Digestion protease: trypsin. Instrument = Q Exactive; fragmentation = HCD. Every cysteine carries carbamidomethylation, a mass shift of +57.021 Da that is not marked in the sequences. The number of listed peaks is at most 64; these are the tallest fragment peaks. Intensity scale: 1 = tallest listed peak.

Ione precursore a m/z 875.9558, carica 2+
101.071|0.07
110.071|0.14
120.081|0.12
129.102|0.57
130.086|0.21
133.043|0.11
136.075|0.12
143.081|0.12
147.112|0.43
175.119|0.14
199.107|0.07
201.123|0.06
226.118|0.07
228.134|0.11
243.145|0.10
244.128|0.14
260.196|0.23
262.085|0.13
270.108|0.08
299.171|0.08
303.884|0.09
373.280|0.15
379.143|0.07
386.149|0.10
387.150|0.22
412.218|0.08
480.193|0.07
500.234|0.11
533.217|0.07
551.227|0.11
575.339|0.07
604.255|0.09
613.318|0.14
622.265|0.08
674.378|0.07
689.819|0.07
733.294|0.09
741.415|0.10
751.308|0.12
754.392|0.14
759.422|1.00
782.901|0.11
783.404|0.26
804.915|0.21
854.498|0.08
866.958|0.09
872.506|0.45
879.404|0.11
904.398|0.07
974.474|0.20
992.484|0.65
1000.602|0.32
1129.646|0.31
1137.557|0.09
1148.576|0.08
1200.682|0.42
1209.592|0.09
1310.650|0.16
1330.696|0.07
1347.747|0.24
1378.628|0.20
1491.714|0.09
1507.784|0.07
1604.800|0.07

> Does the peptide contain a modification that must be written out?
Yes. Present: deamidation on N13.

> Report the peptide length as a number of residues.
16 amino acid residues.

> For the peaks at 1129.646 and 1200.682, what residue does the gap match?
Peak-to-peak difference 71.036; matches alanine (A), residue mass 71.037.

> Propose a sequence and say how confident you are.
AATCFAEKLPSSN(deam)LLK
Confidence: almost certain

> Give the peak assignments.
120.081 is imm F, 129.102 is y1-H2O+, 130.086 is y1-NH3+, 133.043 is imm C(cam), 143.081 is b2+, 147.112 is y1+, 226.118 is b3-H2O+, 244.128 is b3+, 260.196 is y2+, 262.085 is internal TC, 373.280 is y3+, 379.143 is internal CFA, 386.149 is b4-H2O+, 387.150 is internal PSSN(deam), 480.193 is internal ATCF, 500.234 is internal PSSN(deam)L, 533.217 is b5-H2O+, 551.227 is b5+, 575.339 is y5+, 604.255 is b6-H2O+, 613.318 is internal PSSN(deam)LL, 622.265 is b6+, 674.378 is y12++, 689.819 is b13++, 733.294 is b7-H2O+, 741.415 is y7-H2O+, 751.308 is b7+, 754.392 is y13++, 759.422 is y7+, 804.915 is y14++, 854.498 is y8-H2O+, 872.506 is y8+, 879.404 is b8+, 974.474 is b9-H2O+, 992.484 is b9+, 1000.602 is y9+, 1129.646 is y10+, 1200.682 is y11+, 1347.747 is y12+, 1378.628 is b13+, 1491.714 is b14+, 1507.784 is y13+, 1604.800 is b15+

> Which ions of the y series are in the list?
y1, y2, y3, y5, y7, y8, y9, y10, y11, y12, y13 and y14.